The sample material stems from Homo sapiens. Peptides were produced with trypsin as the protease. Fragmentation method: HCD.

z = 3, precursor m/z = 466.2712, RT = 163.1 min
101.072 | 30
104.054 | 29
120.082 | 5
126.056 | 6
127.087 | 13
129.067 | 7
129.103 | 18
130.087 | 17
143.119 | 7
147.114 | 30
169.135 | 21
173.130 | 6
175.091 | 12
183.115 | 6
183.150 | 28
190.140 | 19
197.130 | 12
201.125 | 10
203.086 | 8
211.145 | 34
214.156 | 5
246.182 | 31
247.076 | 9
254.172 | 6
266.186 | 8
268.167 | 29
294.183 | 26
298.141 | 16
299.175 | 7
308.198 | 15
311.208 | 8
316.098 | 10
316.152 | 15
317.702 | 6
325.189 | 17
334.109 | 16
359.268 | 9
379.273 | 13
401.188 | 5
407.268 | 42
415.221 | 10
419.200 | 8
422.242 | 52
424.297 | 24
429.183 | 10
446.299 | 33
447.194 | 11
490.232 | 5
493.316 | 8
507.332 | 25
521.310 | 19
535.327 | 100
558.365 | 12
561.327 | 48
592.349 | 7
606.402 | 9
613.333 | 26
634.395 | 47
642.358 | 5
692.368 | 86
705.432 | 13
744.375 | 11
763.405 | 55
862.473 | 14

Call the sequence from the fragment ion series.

The neutral mass calculated from the precursor m/z 466.2712 and charge 3+ is 1395.792 Da.

y series (read from the C-terminus; start 19.018, water plus a proton):
y1 147.114: +128.096 = K
y2 246.182: +99.068 = V
y3 359.268: +113.086 = L/I
y4 446.299: +87.031 = S
y5 561.327: +115.028 = D
y6 692.368: +131.041 = M
y7 763.405: +71.037 = A
y8 862.473: +99.068 = V
Gap between the last y ion and the whole peptide (MH+): 534.33 = an unassigned stretch

b ladder (N-terminus first), start = proton (1.007):
b2 211.145: +210.138 = a gap that may be L/I + P (this step gives no order)
b3 308.198: +97.053 = P
b4 407.268: +99.070 = V
b5 535.327: +128.059 = Q
b6 634.395: +99.068 = V
b7 705.432: +71.037 = A

Together the steps give {210.138}PVQVAMDSLVK, with each open stretch written as its mass. L = Leu or Ile.

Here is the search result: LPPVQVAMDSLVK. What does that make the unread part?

LP accounts for the 210.138 gap (calc. 210.137).
The whole peptide comes to 1395.780 Da, against 1395.792 measured.

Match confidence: 99%
Fragment assignments: 147.11 [y1+] | 246.18 [y2+] | 359.27 [y3+] | 446.30 [y4+] | 561.33 [y5+] | 692.37 [y6+] | 763.41 [y7+] | 862.47 [y8+] | 642.36 [y12++] | 211.15 [b2+] | 308.20 [b3+] | 407.27 [b4+] | 535.33 [b5+] | 634.40 [b6+] | 705.43 [b7+] | 129.10 [y1-H2O+] | 130.09 [y1-NH3+] | 183.15 [a2+] | 379.27 [a4+] | 507.33 [a5+] | 606.40 [a6+] | 169.14 [int. PV-CO] | 173.13 [int. SL-CO] | 175.09 [int. AM-CO] | 183.12 [int. SL-H2O] | 197.13 [int. PV] | 201.13 [int. SL] | 203.09 [int. AM] | 247.08 [int. MD] | 294.18 [int. PPV] | 298.14 [int. DSL-H2O] | 299.18 [int. QVA] | 316.10 [int. MDS-H2O] | 316.15 [int. DSL] | 325.19 [int. PVQ] | 334.11 [int. MDS] | 415.22 [int. DSLV] | 422.24 [int. PPVQ] | 447.19 [int. MDSL] | 521.31 [int. PPVQV] | 592.35 [int. PPVQVA] | 101.07 [immonium Q] | 104.05 [immonium M]